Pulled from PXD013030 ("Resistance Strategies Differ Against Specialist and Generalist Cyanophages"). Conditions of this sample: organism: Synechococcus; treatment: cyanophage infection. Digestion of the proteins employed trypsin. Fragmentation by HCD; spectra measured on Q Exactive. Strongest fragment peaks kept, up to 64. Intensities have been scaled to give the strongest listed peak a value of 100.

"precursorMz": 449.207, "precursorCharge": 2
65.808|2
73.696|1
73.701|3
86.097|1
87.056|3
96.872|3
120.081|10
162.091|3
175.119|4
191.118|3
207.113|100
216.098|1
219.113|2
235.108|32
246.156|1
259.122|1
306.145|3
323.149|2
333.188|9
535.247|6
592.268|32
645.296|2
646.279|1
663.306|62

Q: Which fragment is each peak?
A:
175.119,y1 +R
246.156,y2 +A
333.188,y3 +S
535.247,y5 +SD
592.268,y6 +G
663.306,y7 +A
235.108,b2 +SF
306.145,b3 +A
216.098,y4-NH3^2
259.122,y5-H2O^2
645.296,y7-H2O
646.279,y7-NH3
323.149,y7-H2O^2
207.113,a2
191.118,int. FA-CO
219.113,int. FA
120.081,imm F

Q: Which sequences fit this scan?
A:
* SFAGSDSAR, firm

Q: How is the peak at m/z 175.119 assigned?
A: Peak at m/z 175.119, assigned y1: the last residue (R), charge 1+.

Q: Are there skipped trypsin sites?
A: Zero.

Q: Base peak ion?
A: m/z 207.113 corresponds to a2, i.e. the first 2 residues (SF), charge 1+, minus CO.